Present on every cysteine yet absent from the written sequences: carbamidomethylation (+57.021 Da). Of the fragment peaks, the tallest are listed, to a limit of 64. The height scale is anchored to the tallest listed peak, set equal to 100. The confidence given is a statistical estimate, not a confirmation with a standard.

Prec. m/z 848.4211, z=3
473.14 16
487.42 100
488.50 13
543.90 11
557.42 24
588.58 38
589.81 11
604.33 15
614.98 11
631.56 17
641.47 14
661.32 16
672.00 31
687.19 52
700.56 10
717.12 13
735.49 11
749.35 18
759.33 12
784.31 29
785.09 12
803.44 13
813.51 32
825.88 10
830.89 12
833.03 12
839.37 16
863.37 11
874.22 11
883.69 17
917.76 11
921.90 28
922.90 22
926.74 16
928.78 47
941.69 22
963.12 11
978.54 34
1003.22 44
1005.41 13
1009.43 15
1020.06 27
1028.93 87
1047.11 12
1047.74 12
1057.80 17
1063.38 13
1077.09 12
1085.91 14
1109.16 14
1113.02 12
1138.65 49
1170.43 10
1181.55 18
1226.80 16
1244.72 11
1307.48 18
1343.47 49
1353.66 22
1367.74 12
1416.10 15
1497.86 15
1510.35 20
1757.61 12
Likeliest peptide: MTEEIGDQVQIVGDDLLVTNPTR [90%]
Formula: C107H179N29O40S; Theoretical neutral mass: 2542.2585 Da; Share of listed intensity explained: 47%; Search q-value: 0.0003; Protein: phosphopyruvate hydratase (LOC_Os03g14450, Q10P35); Position in protein: 315-337; Protein's organism: Oryza sativa; Observed mass: 2542.241 Da
Ions assigned: 473.14 b4-H2O | 487.42 y4 | 488.50 y4 isotope | 588.58 y5 | 604.33 b5 | 661.32 b6 | 672.00 b12 2+ | 687.19 y6 | 749.35 b14-H2O 2+ | 863.37 b16-H2O 2+ | 928.78 b17 2+ | 978.54 b18 2+ | 1003.22 b9 | 1020.06 b19-H2O 2+ | 1028.93 b19 2+ | 1077.09 b20-H2O 2+ | 1085.91 b20 2+ | 1244.72 b11 | 1343.47 b12

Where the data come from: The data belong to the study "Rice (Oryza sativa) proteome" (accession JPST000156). Sample source (organism): Oryza sativa. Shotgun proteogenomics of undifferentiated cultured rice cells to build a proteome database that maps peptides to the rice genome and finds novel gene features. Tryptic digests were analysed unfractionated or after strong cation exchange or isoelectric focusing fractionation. Sample conditions: material: undifferentiated cultured cells; extract: tryptic digest; fraction: IEF fraction 1. Proteolytic enzyme: trypsin. Acquired on LTQ Orbitrap. Low-resolution MS/MS; allow 0.5 m/z on fragment masses.